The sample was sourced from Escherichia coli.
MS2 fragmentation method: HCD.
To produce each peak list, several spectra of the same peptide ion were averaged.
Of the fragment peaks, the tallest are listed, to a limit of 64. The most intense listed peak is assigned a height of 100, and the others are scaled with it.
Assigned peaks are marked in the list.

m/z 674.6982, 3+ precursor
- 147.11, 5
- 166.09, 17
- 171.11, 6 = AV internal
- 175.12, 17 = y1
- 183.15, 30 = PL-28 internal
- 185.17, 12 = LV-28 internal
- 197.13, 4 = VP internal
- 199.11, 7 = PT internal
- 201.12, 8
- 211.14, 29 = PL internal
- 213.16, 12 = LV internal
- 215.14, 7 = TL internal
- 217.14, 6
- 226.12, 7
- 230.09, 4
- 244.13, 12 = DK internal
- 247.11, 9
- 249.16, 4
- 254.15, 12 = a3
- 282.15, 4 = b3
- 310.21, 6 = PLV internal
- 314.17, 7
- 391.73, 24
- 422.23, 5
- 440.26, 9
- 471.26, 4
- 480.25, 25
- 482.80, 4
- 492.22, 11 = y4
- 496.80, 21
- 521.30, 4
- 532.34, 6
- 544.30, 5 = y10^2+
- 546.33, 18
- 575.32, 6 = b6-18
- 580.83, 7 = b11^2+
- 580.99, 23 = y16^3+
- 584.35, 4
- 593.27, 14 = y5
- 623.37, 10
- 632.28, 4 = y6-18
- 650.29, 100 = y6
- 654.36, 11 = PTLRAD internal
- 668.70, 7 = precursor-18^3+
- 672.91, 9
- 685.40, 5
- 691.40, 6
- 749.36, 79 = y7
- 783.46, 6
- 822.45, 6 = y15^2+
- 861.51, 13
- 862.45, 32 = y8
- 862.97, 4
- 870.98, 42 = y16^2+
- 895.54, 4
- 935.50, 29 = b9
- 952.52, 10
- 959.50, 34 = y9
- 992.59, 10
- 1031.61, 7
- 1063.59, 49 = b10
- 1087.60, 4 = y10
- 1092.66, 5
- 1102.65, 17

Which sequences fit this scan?
* Q[-17.0265]AVPTLRADKPLVGTGMER (99%)